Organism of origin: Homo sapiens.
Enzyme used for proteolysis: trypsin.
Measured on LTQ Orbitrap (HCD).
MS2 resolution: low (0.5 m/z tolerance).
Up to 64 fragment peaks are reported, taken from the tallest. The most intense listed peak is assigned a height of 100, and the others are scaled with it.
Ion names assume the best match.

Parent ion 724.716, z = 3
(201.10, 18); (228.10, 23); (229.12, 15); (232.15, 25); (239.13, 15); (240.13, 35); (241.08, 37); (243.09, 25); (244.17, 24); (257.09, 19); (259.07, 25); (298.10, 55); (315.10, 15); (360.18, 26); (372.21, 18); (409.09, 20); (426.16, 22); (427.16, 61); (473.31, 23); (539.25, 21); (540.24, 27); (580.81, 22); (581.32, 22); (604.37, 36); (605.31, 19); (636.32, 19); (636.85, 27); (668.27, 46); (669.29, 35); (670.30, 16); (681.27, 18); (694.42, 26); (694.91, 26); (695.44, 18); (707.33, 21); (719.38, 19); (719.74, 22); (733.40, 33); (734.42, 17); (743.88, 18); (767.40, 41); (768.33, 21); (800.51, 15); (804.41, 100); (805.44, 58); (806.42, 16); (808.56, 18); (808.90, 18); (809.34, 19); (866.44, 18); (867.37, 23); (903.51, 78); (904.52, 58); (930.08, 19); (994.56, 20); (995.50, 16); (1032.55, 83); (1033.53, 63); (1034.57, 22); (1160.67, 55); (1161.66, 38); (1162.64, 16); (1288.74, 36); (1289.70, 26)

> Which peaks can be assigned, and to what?
232.15 [y2+ +GR], 360.18 [y3+ +K], 473.31 [y4+ +L], 604.37 [y5+ +M], 733.40 [y6+ +E], 804.41 [y7+ +A], 903.51 [y8+ +V], 1032.55 [y9+ +E], 1160.67 [y10+ +K], 581.32 [y10++], 1288.74 [y11+ +Q], 694.42 [y12++ +V], 743.88 [y13++ +V], 808.56 [y14++ +E], 315.10 [b3+ +QGE], 298.10 [b3-NH3+], 426.16 [b4-H2O+], 427.16 [b4-NH3+], 539.25 [b5-H2O+], 540.24 [b5-NH3+], 668.27 [b6-H2O+], 767.40 [b7-H2O+], 866.44 [b8-H2O+], 867.37 [b8-NH3+], 734.42 [y6+ isotope], 805.44 [y7+ isotope], 904.52 [y8+ isotope], 1033.53 [y9+ isotope], 1161.66 [y10+ isotope], 1289.70 [y11+ isotope]

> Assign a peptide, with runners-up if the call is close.
QGEELEVVQKEVAEMLKGR
Assignment confidence: 0.99

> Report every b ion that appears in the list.
b3.

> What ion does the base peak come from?
The ion y7+ accounts for m/z 804.41: the last 7 residues (AEMLKGR), charge 1+.